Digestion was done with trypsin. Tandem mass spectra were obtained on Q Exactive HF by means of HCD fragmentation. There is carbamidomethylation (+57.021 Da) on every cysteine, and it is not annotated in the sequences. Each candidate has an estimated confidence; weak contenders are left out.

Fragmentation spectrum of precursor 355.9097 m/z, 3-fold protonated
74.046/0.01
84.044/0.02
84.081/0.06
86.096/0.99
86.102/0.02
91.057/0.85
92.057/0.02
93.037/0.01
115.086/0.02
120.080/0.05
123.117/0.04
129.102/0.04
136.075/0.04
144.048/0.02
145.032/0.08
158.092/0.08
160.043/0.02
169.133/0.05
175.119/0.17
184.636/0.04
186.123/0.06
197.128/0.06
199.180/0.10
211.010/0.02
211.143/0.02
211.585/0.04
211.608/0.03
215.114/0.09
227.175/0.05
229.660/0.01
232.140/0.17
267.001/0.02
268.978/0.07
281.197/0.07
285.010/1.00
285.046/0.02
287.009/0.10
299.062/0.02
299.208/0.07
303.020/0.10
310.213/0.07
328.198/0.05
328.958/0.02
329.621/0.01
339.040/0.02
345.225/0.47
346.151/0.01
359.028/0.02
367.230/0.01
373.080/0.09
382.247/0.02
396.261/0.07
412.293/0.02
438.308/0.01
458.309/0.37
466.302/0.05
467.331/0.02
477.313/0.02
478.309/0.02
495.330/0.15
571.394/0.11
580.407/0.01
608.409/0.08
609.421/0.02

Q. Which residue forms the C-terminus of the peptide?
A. Arginine, written R.

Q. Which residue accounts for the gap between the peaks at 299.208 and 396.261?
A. The match is proline (P): gap 97.053, residue mass 97.053.

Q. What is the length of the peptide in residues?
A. Residue count: 10.

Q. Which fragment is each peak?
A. 175.119 is y1 +R, 232.140 is y2 +G, 345.225 is y3 +L, 458.309 is y4 +L, 229.660 is y4++, 571.394 is y5 +L, 186.123 is b2 +GK, 299.208 is b3 +L, 396.261 is b4 +P, 495.330 is b5 +V, 608.409 is b6 +L, 158.092 is y1-NH3, 215.114 is y2-NH3, 328.198 is y3-NH3, 281.197 is b3-H2O, 477.313 is b5-H2O, 467.331 is a5, 169.133 is int(PV-CO), 197.128 is int(PV), 199.180 is int(LL-CO), 211.143 is int(LP), 227.175 is int(LL), 310.213 is int(LPV), 438.308 is int(KLPV), 84.081 is immonium K-NH3, 86.096 is immonium L/I

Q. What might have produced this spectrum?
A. GKLPVLLLGR, probability 99%